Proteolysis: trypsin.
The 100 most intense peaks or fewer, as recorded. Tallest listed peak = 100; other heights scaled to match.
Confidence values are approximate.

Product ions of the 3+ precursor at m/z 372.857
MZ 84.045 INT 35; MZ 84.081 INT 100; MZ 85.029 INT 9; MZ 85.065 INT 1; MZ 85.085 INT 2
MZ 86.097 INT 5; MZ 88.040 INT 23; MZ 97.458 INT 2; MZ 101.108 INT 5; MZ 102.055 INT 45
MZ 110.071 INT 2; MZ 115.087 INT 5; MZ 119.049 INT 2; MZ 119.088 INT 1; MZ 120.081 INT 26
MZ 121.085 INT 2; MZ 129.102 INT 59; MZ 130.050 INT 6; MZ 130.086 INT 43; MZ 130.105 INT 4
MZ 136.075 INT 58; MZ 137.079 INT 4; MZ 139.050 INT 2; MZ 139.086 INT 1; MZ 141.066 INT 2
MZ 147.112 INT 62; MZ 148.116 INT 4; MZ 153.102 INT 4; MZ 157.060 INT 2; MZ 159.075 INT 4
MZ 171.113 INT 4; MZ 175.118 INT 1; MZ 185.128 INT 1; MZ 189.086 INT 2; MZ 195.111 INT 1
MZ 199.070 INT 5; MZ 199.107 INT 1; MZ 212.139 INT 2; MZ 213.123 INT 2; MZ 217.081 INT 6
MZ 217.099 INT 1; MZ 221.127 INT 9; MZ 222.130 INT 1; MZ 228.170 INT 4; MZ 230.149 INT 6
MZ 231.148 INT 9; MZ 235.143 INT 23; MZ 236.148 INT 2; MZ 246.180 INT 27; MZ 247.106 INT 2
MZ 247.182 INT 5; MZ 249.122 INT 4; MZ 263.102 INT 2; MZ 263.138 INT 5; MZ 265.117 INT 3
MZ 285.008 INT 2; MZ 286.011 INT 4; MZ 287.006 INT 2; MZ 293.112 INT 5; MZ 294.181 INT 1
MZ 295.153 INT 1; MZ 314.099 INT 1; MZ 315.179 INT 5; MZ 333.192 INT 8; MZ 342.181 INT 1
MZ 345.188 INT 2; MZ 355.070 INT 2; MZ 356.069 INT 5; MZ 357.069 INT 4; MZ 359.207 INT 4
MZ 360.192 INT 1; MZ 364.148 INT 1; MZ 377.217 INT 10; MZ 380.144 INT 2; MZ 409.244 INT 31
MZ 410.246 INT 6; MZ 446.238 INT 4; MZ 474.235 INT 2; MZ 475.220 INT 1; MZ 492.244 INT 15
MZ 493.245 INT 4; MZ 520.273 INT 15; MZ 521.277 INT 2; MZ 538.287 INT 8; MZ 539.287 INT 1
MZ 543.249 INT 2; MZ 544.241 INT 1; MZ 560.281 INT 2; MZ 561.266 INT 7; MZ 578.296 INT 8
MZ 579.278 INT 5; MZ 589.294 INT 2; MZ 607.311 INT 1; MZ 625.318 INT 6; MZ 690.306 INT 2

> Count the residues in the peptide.
The peptide is 9 residues long.

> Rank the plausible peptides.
{"KTFDSEYVK": 0.99}

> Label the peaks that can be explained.
imm. E-H2O 84.045, imm. K-NH3 84.081, imm. K-NH3 isotope 85.085, imm. D 88.040, a1 101.108, imm. E 102.055, imm. F 120.081, imm. F isotope 121.085, y1-H2O 129.102, y1-NH3 130.086, y1-H2O isotope 130.105, imm. Y 136.075, imm. Y isotope 137.079, y1 147.112, y1 isotope 148.116, internal SE-CO 189.086, internal SE-H2O 199.070, b2-H2O 212.139, b2-NH3 213.123, internal SE 217.081, internal TF-CO 221.127, internal TF-CO isotope 222.130, y2-H2O 228.170, b2 230.149, internal YV-CO 235.143, internal YV-CO isotope 236.148, y2 246.180, y2 isotope 247.182, internal TF 249.122, internal FD 263.102, internal YV 263.138, internal EY-CO 265.117, internal EY 293.112, b3-H2O 359.207, b3-NH3 360.192, internal TFD 364.148, b3 377.217, internal SEY 380.144, y3 409.244, y3 isotope 410.246, b4-H2O 474.235, b4-NH3 475.220, b4 492.244, b4 isotope 493.245, y4-H2O 520.273, y4-H2O isotope 521.277, y4 538.287, y4 isotope 539.287, b5-H2O 561.266, b5 579.278, y5-H2O 607.311, y5 625.318, b6-H2O 690.306